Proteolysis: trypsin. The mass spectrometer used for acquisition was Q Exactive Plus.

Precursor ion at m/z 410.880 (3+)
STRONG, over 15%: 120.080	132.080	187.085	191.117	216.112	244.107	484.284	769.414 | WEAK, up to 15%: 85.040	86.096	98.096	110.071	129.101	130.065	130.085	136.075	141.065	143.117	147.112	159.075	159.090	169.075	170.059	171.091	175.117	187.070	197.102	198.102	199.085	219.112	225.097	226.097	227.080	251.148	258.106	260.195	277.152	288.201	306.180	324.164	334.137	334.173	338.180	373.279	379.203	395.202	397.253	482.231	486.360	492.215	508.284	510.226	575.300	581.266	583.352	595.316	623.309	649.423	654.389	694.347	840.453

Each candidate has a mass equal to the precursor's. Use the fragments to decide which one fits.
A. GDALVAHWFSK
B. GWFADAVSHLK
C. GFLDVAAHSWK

B.

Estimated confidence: strong, 95%
Interpreted peaks: 86.096 (immonium L/I), 110.071 (immonium H), 120.080 (immonium F), 129.101 (y1-H2O), 130.085 (y1-NH3), 147.112 (y1), 159.075 (int AD-CO), 159.090 (immonium W), 187.070 (int AD), 191.117 (int FA-CO), 197.102 (int SH-CO), 216.112 (a2), 219.112 (int FA), 225.097 (int SH), 226.097 (b2-H2O), 244.107 (b2), 251.148 (int HL), 258.106 (int ADA), 260.195 (y2), 324.164 (int VSH), 334.137 (int FAD), 338.180 (int SHL), 395.202 (int AVSH), 397.253 (y3), 484.284 (y4), 583.352 (y5), 654.389 (y6), 769.414 (y7), 840.453 (y8)